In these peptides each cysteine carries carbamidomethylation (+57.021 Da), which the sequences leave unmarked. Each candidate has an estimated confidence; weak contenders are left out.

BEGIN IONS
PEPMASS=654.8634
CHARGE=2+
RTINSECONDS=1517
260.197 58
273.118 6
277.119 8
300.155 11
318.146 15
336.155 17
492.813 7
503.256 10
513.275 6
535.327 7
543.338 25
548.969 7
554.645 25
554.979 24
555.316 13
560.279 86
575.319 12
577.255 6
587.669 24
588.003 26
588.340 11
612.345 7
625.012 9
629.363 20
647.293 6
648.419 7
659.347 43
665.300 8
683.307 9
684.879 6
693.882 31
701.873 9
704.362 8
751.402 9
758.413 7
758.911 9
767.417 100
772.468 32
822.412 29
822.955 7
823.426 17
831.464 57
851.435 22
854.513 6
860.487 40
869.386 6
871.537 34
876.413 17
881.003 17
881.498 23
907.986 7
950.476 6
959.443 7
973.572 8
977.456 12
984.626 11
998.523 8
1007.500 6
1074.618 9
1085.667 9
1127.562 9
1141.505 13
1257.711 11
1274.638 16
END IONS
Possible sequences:
* SFTLPDLPYKK	very likely, 90%
Modified residues: none
Molecular formula: C63H97N13O17
Matched intensity: 8%
Backbone bonds with an ion: 4 of 10
Source protein: Superoxide dismutase (sodB, Q1D2Y6)
Species: Myxococcus xanthus
Measured neutral mass: 1307.712 Da
Annotation: [(535.327, "y4"), (860.487, "y7"), (973.572, "y8"), (1074.618, "y9"), (336.155, "b3"), (318.146, "b3-H2O")]
Further peaks fit a co-eluting peptide: AEVKFEGDTLVNRIELK (3+), giving y2 260.197, b3 300.155, b5 575.319, b6 704.362, y6 772.468, y7 871.537, b8 876.413, b9 977.456, y8 984.626, y9 1085.667, y11 1257.711

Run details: The biological source of the sample is Myxococcus xanthus. Proteins were digested with trypsin. The mass spectrometer used was Orbitrap Exploris 480, with HCD as the fragmentation method.